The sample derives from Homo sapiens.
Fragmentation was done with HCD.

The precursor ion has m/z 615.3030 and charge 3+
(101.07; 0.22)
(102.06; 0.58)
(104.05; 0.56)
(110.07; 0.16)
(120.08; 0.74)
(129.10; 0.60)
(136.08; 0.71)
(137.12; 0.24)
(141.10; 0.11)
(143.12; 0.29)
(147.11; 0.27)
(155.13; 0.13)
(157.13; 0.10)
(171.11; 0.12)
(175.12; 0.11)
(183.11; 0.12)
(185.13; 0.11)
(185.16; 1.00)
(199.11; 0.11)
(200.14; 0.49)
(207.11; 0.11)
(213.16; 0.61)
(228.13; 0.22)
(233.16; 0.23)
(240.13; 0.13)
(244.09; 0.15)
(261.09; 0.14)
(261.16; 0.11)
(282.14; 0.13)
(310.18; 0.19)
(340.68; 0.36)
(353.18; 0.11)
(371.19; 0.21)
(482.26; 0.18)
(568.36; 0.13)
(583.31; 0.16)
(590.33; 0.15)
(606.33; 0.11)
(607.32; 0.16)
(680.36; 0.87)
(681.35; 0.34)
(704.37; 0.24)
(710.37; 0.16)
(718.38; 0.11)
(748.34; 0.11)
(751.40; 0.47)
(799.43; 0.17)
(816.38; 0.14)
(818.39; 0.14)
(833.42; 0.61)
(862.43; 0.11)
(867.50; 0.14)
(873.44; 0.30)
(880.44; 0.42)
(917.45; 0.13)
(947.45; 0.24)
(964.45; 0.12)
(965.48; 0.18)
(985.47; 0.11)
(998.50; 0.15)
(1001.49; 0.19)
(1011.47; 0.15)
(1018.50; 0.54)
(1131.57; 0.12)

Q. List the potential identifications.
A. KSAVGFNEMEAPTTAYK 99%

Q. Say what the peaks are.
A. 102.06 [immonium E] | 104.05 [immonium M] | 120.08 [immonium F] | 129.10 [y1-18] | 136.08 [immonium Y] | 147.11 [y1] | 199.11 [b2-17] | 228.13 [int AVG] | 310.18 [y2] | 340.68 [y6^2] | 371.19 [int APTT] | 482.26 [y4] | 583.31 [y5] | 590.33 [b6] | 680.36 [y6] | 704.37 [b7] | 751.40 [y7] | 816.38 [b8-17] | 833.42 [b8] | 862.43 [y8-18] | 880.44 [y8] | 964.45 [b9] | 1011.47 [y9]